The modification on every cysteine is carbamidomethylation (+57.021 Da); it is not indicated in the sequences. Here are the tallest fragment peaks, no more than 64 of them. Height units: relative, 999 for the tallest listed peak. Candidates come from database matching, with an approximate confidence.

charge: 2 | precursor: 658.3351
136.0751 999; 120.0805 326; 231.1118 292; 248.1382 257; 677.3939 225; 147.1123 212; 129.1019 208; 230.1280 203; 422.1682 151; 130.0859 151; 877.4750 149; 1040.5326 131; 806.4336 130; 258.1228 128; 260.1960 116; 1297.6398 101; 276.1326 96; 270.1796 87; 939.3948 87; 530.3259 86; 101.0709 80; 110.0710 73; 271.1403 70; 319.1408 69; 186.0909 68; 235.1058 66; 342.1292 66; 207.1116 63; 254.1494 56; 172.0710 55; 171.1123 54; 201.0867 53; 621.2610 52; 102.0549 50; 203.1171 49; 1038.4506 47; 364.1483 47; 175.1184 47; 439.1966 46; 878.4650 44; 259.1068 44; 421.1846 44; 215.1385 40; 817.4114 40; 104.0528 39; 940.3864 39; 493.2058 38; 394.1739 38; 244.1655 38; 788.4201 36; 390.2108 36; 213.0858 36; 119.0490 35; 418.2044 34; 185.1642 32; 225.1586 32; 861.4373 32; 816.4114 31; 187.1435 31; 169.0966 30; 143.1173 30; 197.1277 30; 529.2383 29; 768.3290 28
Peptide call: QFYAEFGNVLK 99%
PTMs: none
Molecular formula: C63H90N14O17
Share of listed intensity explained: 72%
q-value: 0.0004
Fragment assignments: 101.07 -> a1, 102.05 -> immonium E, 120.08 -> immonium F, 129.10 -> y1-H2O, 130.09 -> y1-NH3, 136.08 -> immonium Y, 147.11 -> y1, 172.07 -> GN internal, 201.09 -> AE internal, 207.11 -> YA-CO internal, 235.11 -> YA internal, 248.14 -> a2, 258.12 -> b2-H2O, 259.11 -> b2-NH3, 260.20 -> y2, 271.14 -> GNV internal, 276.13 -> b2, 319.14 -> FGN internal, 364.15 -> YAE internal, 418.20 -> FGNV internal, 421.18 -> b3-H2O, 422.17 -> b3-NH3, 439.20 -> b3, 493.21 -> b4-NH3, 530.33 -> y5, 621.26 -> b5-H2O, 677.39 -> y6, 768.33 -> b6-H2O, 788.42 -> y7-H2O, 806.43 -> y7, 877.48 -> y8, 939.39 -> b8-H2O, 940.39 -> b8-NH3, 1038.45 -> b9-H2O, 1040.53 -> y9

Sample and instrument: The protease here was trypsin. The mass spectrometer used for acquisition was Q Exactive. These are deconvoluted peaks, so an ion of higher charge, the precursor included, can appear at its 1+ m/z.